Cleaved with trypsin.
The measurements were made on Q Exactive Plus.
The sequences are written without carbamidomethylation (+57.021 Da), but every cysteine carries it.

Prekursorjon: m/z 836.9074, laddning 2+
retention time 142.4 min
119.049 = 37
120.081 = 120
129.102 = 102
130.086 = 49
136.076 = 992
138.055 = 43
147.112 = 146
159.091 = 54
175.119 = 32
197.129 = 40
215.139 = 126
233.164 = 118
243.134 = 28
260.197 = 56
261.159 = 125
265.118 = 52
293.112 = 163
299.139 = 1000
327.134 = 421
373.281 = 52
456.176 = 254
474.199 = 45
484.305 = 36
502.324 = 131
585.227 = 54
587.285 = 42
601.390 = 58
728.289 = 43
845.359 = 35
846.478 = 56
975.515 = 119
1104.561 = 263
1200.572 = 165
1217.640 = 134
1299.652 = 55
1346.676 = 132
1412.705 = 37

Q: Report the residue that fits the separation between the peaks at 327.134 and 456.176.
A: For a gap of 129.042, the match is glutamate (E), with residue mass 129.043.

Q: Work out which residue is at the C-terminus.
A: Lysine (K)

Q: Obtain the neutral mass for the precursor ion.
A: Neutral mass: 1671.800 Da; formula: (m/z − 1.00728) × 2.

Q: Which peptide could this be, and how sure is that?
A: YYEIEENMVELIK
Match confidence: 99%

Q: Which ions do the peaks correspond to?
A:
y1-H2O	129.102
y1-NH3	130.086
Imm-Y	136.076
y1	147.112
internal EI-CO	215.139
internal EI	243.134
y2	260.197
internal YE-CO	265.118
internal YE	293.112
a2	299.139
b2	327.134
y3	373.281
b3	456.176
internal ENMV	474.199
y4	502.324
y5	601.390
y7	846.478
y8	975.515
y9	1104.561
y10	1217.640
y11	1346.676

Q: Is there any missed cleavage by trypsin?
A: No, none.

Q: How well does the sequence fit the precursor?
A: That is an error of -3.8 ppm, since the calculated m/z is 836.9106.